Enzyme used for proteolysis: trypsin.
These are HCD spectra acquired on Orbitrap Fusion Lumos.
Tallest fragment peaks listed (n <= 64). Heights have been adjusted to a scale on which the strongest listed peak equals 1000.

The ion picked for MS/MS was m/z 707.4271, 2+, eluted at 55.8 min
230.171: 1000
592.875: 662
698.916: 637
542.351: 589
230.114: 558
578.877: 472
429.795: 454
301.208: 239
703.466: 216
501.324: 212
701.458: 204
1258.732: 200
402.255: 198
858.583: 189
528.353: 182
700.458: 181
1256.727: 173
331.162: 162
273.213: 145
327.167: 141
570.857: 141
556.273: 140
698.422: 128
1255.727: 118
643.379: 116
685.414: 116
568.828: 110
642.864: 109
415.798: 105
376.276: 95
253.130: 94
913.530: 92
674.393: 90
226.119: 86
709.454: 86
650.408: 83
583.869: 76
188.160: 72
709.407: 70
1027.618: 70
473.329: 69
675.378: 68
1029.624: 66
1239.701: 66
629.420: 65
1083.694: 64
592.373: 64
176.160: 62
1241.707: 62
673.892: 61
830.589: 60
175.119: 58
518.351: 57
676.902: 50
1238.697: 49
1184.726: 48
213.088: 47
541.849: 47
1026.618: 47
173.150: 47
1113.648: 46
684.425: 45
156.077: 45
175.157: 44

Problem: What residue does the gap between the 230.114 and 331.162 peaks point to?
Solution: The difference is 101.048, which corresponds to threonine (T), residue mass 101.048.

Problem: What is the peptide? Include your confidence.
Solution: (+229.16)-ATVK(+229.16)PQTPN [secure]

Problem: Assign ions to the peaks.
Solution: y2 +PN (230.114) | y3 +T (331.162) | y5 +PQ (556.273) | y6 +K(+229.16) (913.530) | y8 +TV (1113.648) | b1 +(+229.16)-A (301.208) | b2 +T (402.255) | b3 +V (501.324) | b4 +K(+229.16) (858.583) | b4^2 (429.795) | b6 +PQ (1083.694) | b6^2 (542.351) | b7^2 +T (592.875) | y2-NH3 (213.088) | b7-H2O^2 (583.869) | a1 (273.213) | a3 (473.329) | a4 (830.589) | parent-H2O^2 (698.422) | parent-NH3^2 (698.916) | int PQ (226.119) | int PQT (327.167) | int K(+229.16)PQT (684.425) | tag ion (230.171)